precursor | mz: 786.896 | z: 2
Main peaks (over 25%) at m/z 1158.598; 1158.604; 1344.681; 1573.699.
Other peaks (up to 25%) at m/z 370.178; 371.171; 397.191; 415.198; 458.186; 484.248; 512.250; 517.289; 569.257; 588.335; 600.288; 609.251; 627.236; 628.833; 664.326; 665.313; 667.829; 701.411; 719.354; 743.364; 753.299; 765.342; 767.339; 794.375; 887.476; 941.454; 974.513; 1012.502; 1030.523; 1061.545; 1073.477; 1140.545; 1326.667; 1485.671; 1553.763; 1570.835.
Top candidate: DIWPSSGEIAEAVAK (possible, 60%); alternatively DLWPSSGEIAEAVAK (unlikely, 35%)
I/L variants: identical fragment masses.
Neutral mass: 1571.777 Da
Peak assignments (top candidate): 1158.598 -> y12; 1344.681 -> y13; 415.198 -> b3; 512.250 -> b4; 974.513 -> y10; 887.476 -> y9; 588.335 -> y6; 1061.545 -> y11; 371.171 -> internal-WPS; 1326.667 -> y13-18; 701.411 -> y7; 458.186 -> internal-PSSGE; 397.191 -> b3-18; 664.326 -> y13-17^2+

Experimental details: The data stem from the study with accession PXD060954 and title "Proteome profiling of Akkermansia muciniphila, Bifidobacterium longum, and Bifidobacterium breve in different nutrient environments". The sample was obtained from Akkermansia muciniphila ATCC BAA-835. Recorded for this sample: strain: ATCC BAA-835; treatment: monoculture; medium: BHI base medium; material: cell pellet; time: 24 h. Proteins were digested with trypsin. The instrument was timsTOF Pro.